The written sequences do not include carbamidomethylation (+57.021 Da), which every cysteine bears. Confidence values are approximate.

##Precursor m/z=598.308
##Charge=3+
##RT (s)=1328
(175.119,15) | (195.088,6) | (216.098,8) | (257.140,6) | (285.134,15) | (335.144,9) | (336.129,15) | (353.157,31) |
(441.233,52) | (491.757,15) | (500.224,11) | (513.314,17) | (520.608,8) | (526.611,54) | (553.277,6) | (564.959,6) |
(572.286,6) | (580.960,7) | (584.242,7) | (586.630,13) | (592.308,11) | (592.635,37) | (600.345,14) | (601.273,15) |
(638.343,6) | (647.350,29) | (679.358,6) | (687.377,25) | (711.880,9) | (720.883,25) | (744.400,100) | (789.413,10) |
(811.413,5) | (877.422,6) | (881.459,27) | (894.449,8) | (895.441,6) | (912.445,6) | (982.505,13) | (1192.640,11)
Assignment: TNHFTPLTHGSSPLQR
Chance of being right: 99%
Elemental formula: C78H121N25O24; Theoretical neutral mass: 1791.9016 Da; Source protein: Uncharacterized protein (NEZAVI_LOCUS849, A0A9P0E6S1); Location: 43-58; Measured neutral mass: 1791.902 Da; Residues whose order the peaks leave open: T1-N2, P6-L7, P13-Q15
Assignments:
| m/z | ion |
|---|---|
| 175.119 | y1 |
| 195.088 | HG internal |
| 216.098 | b2 |
| 257.140 | HF-CO internal |
| 285.134 | HF internal |
| 335.144 | b3-H2O |
| 336.129 | b3-NH3 |
| 353.157 | b3 |
| 441.233 | y8^2 |
| 491.757 | y9^2 |
| 500.224 | b4 |
| 513.314 | y4 |
| 526.611 | y14^3 |
| 584.242 | b5-NH3 |
| 592.308 | prec-H2O^3 |
| 592.635 | prec-NH3^3 |
| 600.345 | y5 |
| 601.273 | b5 |
| 638.343 | y12-H2O^2 |
| 647.350 | y12^2 |
| 687.377 | y6 |
| 711.880 | y13-H2O^2 |
| 720.883 | y13^2 |
| 744.400 | y7 |
| 789.413 | y14^2 |
| 811.413 | b7 |
| 881.459 | y8 |
| 894.449 | b8-H2O |
| 982.505 | y9 |
| 1192.640 | y11 |

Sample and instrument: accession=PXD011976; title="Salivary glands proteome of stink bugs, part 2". Organism of origin: Nezara viridula. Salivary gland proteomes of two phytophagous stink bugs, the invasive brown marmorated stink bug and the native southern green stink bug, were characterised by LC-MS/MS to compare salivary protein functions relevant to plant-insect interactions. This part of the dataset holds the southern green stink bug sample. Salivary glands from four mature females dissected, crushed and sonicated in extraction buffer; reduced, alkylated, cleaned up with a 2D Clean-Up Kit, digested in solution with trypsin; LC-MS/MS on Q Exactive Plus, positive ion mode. Enzymatic digestion was performed using trypsin. MS used: Q Exactive Plus.